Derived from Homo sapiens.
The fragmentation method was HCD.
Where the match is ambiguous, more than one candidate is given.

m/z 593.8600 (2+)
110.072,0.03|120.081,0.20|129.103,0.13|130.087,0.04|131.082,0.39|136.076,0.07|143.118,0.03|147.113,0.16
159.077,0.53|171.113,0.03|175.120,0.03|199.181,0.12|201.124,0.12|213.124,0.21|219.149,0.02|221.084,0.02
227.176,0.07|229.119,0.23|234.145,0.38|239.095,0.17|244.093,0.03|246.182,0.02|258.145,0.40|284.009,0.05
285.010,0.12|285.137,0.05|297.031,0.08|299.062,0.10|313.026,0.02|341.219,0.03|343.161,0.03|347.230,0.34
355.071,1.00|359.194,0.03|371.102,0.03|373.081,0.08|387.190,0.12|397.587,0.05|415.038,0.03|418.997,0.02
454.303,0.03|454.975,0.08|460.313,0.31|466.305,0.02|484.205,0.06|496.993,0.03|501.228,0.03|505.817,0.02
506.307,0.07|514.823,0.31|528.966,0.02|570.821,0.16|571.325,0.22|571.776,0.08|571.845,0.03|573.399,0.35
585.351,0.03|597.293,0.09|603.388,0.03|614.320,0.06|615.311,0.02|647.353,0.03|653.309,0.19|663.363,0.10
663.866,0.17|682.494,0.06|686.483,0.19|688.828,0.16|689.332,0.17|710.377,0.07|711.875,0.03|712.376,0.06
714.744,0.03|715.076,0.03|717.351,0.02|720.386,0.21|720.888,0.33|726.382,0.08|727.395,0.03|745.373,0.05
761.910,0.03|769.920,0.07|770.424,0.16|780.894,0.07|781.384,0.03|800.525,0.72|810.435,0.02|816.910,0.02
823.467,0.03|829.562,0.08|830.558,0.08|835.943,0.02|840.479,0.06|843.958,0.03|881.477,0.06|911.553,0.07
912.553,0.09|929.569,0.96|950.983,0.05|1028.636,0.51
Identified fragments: [(129.10, "y1-H2O"), (130.09, "y1-NH3"), (131.08, "a2"), (143.12, "int. AV-CO"), (147.11, "y1"), (159.08, "b2"), (171.11, "int. AV"), (199.18, "int. LL-CO"), (201.12, "int. LS"), (227.18, "int. LL"), (229.12, "int. VE"), (234.15, "y2"), (244.09, "int. EN"), (258.15, "b3"), (341.22, "int. NLL"), (343.16, "int. VEN"), (347.23, "y3"), (359.19, "a4"), (387.19, "b4"), (454.30, "int. NLLL"), (460.31, "y4"), (484.21, "b5-NH3"), (501.23, "b5"), (505.82, "y9-H2O 2+"), (506.31, "y9-NH3 2+"), (514.82, "y9 2+"), (573.40, "y5"), (597.29, "b6-NH3"), (614.32, "b6"), (686.48, "y6"), (710.38, "b7-NH3"), (727.40, "b7"), (800.53, "y7"), (840.48, "b8"), (911.55, "y8-H2O"), (929.57, "y8"), (1028.64, "y9")]
First choice: SAVENLLLLSK (prob. 99%)
PTMs: none
Monoisotopic mass: 1185.6969 Da
Mass error: +7.2 ppm
Organism: Homo sapiens
Measured neutral mass: 1185.705 Da
Order not shown by the fragments: S1-A2